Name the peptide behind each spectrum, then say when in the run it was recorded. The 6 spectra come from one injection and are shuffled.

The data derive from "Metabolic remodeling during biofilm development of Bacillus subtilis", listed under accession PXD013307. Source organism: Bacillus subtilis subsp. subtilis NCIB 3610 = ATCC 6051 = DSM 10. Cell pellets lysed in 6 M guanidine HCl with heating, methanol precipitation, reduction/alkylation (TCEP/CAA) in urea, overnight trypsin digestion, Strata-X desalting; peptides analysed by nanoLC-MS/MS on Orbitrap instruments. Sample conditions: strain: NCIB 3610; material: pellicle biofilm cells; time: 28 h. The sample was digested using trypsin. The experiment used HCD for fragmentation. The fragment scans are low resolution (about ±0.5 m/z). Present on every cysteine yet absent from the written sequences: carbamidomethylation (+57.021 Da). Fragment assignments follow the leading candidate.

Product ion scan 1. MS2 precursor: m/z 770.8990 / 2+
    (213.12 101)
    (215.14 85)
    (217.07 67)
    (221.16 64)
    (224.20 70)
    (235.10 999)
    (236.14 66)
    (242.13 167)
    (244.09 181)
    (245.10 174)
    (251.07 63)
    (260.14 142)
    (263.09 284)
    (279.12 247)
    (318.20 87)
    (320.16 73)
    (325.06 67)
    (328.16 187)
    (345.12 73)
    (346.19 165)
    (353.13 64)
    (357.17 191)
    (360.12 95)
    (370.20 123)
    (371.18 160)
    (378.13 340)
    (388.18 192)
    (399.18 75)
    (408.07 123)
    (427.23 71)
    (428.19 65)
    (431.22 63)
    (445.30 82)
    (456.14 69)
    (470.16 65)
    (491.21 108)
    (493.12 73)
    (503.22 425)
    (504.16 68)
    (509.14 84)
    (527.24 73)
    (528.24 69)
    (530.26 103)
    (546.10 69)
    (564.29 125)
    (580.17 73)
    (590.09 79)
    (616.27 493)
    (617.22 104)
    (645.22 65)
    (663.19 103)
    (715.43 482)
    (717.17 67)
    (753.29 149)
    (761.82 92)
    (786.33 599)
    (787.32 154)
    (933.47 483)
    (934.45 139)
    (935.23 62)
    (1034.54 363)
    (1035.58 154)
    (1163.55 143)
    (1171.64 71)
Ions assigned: [(260.14, "y2"), (388.18, "y3"), (503.22, "y4"), (616.27, "y5"), (715.43, "y6"), (786.33, "y7"), (933.47, "y8"), (1034.54, "y9"), (1163.55, "y10"), (263.09, "b2"), (378.13, "b3"), (242.13, "y2-H2O"), (370.20, "y3-H2O"), (371.18, "y3-NH3"), (360.12, "b3-H2O"), (590.09, "b5-H2O"), (235.10, "a2"), (580.17, "a5"), (761.82, "parent-H2O++"), (504.16, "y4 isotope"), (617.22, "y5 isotope"), (787.32, "y7 isotope"), (934.45, "y8 isotope"), (1035.58, "y9 isotope")]
Peptide: VYDETFAVLDQLK (prob. 99%)
Elution time: 52.0 minutes

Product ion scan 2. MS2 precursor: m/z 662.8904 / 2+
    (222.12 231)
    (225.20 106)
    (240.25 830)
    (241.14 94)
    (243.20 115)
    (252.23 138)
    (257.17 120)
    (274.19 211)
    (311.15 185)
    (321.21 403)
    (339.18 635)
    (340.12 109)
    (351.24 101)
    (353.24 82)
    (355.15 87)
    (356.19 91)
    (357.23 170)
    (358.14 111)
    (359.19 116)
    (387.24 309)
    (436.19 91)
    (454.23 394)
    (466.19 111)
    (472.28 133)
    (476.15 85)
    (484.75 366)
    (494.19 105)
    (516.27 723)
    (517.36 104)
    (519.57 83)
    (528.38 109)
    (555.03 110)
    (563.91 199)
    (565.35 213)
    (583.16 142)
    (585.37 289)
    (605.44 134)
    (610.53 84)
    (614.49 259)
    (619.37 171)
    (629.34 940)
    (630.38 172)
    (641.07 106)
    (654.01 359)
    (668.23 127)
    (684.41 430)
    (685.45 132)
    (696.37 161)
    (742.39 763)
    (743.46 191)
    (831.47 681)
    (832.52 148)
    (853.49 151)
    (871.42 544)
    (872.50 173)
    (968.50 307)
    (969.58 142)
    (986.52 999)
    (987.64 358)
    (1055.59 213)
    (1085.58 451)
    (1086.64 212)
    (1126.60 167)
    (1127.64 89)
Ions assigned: [(359.19, "y3"), (472.28, "y4"), (585.37, "y5"), (684.41, "y6"), (831.47, "y7"), (968.50, "y8"), (484.75, "y8++"), (1055.59, "y9"), (528.38, "y9++"), (1126.60, "y10"), (563.91, "y10++"), (614.49, "y11++"), (357.23, "b4"), (494.19, "b5"), (321.21, "b6++"), (853.49, "b8"), (454.23, "y4-H2O"), (339.18, "b4-H2O"), (476.15, "b5-H2O"), (466.19, "a5"), (654.01, "parent-H2O++"), (685.45, "y6 isotope"), (832.52, "y7 isotope"), (969.58, "y8 isotope"), (1127.64, "y10 isotope")]
Peptide: PTASHFVLILAR (prob. 99%)
Elution time: 50.2 minutes

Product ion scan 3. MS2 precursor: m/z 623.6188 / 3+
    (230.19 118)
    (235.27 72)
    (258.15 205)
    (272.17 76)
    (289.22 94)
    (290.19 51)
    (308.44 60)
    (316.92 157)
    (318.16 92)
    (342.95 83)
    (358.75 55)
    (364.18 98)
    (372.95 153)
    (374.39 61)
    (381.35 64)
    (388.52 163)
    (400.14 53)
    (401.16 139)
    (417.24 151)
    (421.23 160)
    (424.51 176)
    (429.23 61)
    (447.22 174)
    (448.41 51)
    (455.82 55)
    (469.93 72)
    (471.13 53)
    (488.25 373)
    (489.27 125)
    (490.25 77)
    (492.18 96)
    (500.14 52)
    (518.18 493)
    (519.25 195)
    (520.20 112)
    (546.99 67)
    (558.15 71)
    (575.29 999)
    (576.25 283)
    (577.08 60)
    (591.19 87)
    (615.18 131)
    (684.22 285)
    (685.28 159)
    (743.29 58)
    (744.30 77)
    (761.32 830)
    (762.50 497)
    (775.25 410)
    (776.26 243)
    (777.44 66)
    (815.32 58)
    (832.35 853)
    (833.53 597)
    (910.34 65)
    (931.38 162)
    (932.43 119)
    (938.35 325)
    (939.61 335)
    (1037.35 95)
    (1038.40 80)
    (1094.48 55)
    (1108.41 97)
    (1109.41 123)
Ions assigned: [(289.22, "y2"), (417.24, "y3"), (488.25, "y4"), (575.29, "y5"), (761.32, "y6"), (381.35, "y6++"), (832.35, "y7"), (931.38, "y8"), (1094.48, "y9"), (447.22, "b4"), (518.18, "b5"), (615.18, "b6"), (775.25, "b7"), (938.35, "b8"), (1037.35, "b9"), (1108.41, "b10"), (272.17, "y2-NH3"), (400.14, "y3-NH3"), (558.15, "y5-NH3"), (743.29, "y6-H2O"), (744.30, "y6-NH3"), (815.32, "y7-NH3"), (429.23, "b4-H2O"), (500.14, "b5-H2O"), (448.41, "b4 isotope"), (489.27, "y4 isotope"), (576.25, "y5 isotope"), (762.50, "y6 isotope"), (932.43, "y8 isotope"), (1038.40, "b9 isotope")]
Peptide: PGYEAPCYVAWSAQNR (prob. 99%)
Elution time: 43.9 minutes

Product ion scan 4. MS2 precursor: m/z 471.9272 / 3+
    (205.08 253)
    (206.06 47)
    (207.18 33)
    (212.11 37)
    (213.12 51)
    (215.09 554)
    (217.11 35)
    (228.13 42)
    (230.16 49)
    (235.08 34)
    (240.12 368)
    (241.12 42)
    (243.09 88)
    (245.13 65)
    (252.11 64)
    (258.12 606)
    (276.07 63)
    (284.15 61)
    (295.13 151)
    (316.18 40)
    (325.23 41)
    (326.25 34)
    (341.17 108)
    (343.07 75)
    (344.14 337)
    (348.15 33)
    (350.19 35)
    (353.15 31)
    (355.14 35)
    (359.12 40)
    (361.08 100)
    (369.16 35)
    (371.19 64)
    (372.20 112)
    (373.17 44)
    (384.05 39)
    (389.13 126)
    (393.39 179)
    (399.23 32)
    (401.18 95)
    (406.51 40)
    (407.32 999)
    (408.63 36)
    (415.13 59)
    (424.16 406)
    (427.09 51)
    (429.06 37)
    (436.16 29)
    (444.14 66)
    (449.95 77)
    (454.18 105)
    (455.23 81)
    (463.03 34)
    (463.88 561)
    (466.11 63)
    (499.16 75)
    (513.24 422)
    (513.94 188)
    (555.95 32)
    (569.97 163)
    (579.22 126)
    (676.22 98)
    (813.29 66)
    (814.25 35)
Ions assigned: [(205.08, "y1"), (276.07, "y2"), (389.13, "y3"), (252.11, "b2"), (579.22, "b5"), (676.22, "b6"), (813.29, "b7"), (407.32, "b7++"), (463.88, "b8++"), (513.24, "b9++"), (569.97, "b10++"), (258.12, "y2-H2O"), (814.25, "b7 isotope")]
Peptide: HNVDIPHIVLAW (prob. 99%)
Elution time: 54.1 minutes

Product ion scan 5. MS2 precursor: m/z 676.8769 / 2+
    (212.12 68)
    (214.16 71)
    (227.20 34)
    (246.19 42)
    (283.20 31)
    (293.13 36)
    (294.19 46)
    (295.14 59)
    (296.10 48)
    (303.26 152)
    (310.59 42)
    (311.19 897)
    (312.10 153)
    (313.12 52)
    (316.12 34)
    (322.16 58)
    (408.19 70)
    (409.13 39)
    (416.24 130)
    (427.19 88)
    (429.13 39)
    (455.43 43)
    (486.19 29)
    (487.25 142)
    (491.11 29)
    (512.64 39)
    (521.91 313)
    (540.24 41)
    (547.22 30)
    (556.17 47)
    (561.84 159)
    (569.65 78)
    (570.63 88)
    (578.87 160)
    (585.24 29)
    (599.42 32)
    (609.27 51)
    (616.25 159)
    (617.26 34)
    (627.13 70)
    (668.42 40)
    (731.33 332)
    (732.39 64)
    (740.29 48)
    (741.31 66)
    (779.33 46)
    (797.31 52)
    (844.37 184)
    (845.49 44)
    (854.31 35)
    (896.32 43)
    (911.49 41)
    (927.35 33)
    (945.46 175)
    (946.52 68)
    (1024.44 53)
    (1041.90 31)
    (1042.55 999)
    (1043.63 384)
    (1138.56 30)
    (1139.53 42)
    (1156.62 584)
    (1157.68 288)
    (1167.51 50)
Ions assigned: [(246.19, "y2"), (303.26, "y3"), (416.24, "y4"), (487.25, "y5"), (616.25, "y6"), (731.33, "y7"), (844.37, "y8"), (945.46, "y9"), (1042.55, "y10"), (521.91, "y10++"), (1156.62, "y11"), (578.87, "y11++"), (311.19, "b3"), (408.19, "b4"), (1024.44, "y10-H2O"), (1138.56, "y11-H2O"), (1139.53, "y11-NH3"), (293.13, "b3-H2O"), (294.19, "b3-NH3"), (283.20, "a3"), (617.26, "y6 isotope"), (732.39, "y7 isotope"), (845.49, "y8 isotope"), (946.52, "y9 isotope"), (1043.63, "y10 isotope"), (1157.68, "y11 isotope")]
Peptide: PVNPTIDEALGVK (prob. 99%)
Elution time: 58.1 minutes

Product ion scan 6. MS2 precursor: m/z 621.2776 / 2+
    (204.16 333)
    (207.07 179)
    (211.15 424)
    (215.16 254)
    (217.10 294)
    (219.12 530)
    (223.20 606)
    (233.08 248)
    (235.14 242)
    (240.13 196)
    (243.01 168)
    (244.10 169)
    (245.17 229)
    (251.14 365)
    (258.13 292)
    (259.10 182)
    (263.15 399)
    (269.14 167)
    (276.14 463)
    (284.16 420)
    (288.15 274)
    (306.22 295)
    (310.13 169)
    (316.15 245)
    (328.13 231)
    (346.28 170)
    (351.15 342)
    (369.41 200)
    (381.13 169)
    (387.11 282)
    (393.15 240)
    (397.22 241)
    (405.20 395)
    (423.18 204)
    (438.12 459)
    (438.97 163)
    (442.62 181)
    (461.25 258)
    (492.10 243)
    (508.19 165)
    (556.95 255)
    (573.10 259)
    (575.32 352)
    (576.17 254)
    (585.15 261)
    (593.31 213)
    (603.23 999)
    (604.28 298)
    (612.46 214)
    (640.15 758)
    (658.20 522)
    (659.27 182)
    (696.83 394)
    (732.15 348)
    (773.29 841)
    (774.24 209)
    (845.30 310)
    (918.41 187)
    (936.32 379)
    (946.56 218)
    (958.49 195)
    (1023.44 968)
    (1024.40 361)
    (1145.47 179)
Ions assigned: [(204.16, "y2"), (351.15, "y3"), (438.12, "y4"), (658.20, "y6"), (773.29, "y7"), (387.11, "y7++"), (936.32, "y8"), (1023.44, "y9"), (219.12, "b2"), (306.22, "b3"), (918.41, "y8-H2O"), (288.15, "b3-H2O"), (612.46, "parent-H2O++"), (438.97, "y4 isotope"), (659.27, "y6 isotope"), (774.24, "y7 isotope"), (1024.40, "y9 isotope")]
Peptide: AFSYDGYSFGK (prob. 99%)
Elution time: 39.1 minutes